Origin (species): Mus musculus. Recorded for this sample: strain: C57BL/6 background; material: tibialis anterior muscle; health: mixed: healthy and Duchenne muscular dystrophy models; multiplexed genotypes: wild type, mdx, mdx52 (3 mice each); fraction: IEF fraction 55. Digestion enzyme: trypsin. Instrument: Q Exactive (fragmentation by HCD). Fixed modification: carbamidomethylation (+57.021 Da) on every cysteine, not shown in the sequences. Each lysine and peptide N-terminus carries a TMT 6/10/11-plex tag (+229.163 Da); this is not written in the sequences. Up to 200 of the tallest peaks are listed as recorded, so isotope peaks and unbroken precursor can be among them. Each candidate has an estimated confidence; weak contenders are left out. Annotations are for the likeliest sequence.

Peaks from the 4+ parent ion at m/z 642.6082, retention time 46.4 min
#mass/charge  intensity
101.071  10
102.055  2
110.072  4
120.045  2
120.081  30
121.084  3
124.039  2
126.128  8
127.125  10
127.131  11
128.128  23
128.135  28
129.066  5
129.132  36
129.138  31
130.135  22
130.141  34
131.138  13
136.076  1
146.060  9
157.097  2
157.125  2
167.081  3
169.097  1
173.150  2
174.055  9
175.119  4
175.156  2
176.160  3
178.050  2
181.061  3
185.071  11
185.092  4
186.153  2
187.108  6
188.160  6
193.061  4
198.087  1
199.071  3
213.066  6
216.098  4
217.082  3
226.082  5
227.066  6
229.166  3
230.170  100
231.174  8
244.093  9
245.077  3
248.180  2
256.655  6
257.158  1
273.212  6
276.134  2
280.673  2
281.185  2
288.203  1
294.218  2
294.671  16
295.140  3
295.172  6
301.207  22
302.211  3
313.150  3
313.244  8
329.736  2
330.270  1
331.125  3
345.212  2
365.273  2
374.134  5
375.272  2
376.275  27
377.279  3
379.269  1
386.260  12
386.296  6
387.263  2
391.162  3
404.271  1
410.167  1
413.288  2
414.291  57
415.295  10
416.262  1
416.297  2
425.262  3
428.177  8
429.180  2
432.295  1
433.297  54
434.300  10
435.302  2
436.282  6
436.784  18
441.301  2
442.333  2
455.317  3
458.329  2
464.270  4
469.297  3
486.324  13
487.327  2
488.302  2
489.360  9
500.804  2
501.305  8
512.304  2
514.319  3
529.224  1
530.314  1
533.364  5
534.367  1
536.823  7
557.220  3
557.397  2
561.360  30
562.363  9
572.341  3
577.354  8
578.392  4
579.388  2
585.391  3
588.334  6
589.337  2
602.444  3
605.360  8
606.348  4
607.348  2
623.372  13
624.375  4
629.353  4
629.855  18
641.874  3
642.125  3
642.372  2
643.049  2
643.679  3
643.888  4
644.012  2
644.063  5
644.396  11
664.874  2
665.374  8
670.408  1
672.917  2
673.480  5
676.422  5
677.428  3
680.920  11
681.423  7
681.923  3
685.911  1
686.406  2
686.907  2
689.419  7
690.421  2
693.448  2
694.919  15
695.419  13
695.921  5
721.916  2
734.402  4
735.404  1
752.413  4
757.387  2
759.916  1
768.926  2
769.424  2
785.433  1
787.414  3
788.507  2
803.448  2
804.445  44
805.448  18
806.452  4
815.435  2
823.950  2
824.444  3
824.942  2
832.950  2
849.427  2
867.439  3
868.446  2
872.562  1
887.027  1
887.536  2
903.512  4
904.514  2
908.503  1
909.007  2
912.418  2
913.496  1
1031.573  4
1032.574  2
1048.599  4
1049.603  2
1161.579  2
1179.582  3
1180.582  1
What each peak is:
376.275: y1 +K
433.297: y2 +G
623.372: y3 +W(+3.99)
752.413: y4 +E
867.439: y5 +D
1179.582: y8 +PSQ
768.926: y9++ +K
832.950: y10++ +Q
301.207: b1 +A
414.291: b2 +L
561.360: b3 +F
689.419: b4 +Q
804.445: b5 +D
903.512: b6 +V
1031.573: b7 +Q
694.919: b8++ +K
908.503: b12++
605.360: y3-H2O
606.348: y3-NH3
734.402: y4-H2O
849.427: y5-H2O
1161.579: y8-H2O
759.916: y9-H2O++
823.950: y10-H2O++
824.444: y10-NH3++
787.414: b5-NH3
685.911: b8-H2O++
686.406: b8-NH3++
273.212: a1
386.296: a2
533.364: a3
157.097: internal PS-CO
167.081: internal PS-H2O
185.092: internal PS
198.087: internal SQ-H2O
216.098: internal SQ
217.082: internal DE-CO
227.066: internal DE-H2O
244.093: internal QD
245.077: internal DE
276.134: internal FQ
295.140: internal PSQ-H2O
313.150: internal PSQ
331.125: internal SQD
391.162: internal FQD
428.177: internal PSQD
455.317: internal KP
458.329: internal QK-CO
486.324: internal QK
557.220: internal PSQDE
585.391: internal VQK
670.408: internal QKPS
101.071: immonium Q
102.055: immonium E
120.081: immonium F
230.170: tag ion
126.128: tag reporter
127.125: tag reporter
127.131: tag reporter
128.128: tag reporter
128.135: tag reporter
129.132: tag reporter
129.138: tag reporter
130.135: tag reporter
130.141: tag reporter
131.138: tag reporter
121.084: immonium F iso1
231.174: tag ion iso1
302.211: b1 iso1
377.279: y1 iso1
415.295: b2 iso1
416.297: b2 iso2
429.180: internal PSQD iso1
434.300: y2 iso1
435.302: y2 iso2
487.327: internal QK iso1
534.367: a3 iso1
562.363: b3 iso1
607.348: y3-NH3 iso1
624.375: y3 iso1
686.907: b8-NH3++ iso1
690.421: b4 iso1
695.419: b8++ iso1
695.921: b8++ iso2
735.404: y4-H2O iso1
769.424: y9++ iso1
805.448: b5 iso1
806.452: b5 iso2
824.942: y10-NH3++ iso1
868.446: y5 iso1
904.514: b6 iso1
909.007: b12++ iso1
1032.574: b7 iso1
1180.582: y8 iso1
Suggested sequence: ALFQDVQKPSQDEW(+3.99)GK 0.90
Calculated mass: 2566.4000 Da | Precursor error: +1.4 ppm | Matched intensity: 69% | Bond coverage: 13 of 15